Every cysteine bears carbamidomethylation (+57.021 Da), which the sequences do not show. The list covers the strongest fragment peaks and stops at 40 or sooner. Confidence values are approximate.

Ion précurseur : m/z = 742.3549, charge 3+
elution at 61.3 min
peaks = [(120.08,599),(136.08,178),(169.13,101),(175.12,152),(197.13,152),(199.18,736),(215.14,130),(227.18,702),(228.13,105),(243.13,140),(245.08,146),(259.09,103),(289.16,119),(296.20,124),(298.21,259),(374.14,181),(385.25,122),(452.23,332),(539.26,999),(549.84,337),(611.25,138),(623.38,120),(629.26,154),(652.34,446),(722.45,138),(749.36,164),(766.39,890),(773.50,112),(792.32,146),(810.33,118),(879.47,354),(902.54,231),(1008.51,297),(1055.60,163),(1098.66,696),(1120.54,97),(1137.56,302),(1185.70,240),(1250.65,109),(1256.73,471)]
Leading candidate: EDFATTYFLEELNLSYNR [0.99]
Modifications: none; Formula: C101H145N23O34; Monoisotopic mass: 2224.0324 Da; Intensity explained: 54%; Cleavages seen: 11 of 17; Source protein: Podocan (PODN, Q7Z5L7); Position in protein: 398-415; Protein's organism: Homo sapiens; Order not shown by the fragments: E1-D2, F3-F8
Marked peaks: y1 175.12 | y2 289.16 | y3 452.23 | y4 539.26 | y5 652.34 | y6 766.39 | y7 879.47 | y8 1008.51 | y9 1137.56 | y10 1250.65 | b2 245.08 | y6-NH3 749.36 | y9-NH3 1120.54 | b3-H2O 374.14 | b7-H2O 810.33 | int. LE-CO 215.14 | int. LN 228.13 | int. LE 243.13 | int. EE 259.09 | F immonium 120.08 | Y immonium 136.08

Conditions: Taxonomy: Homo sapiens. Protein cleavage by trypsin. The method of fragmentation was HCD.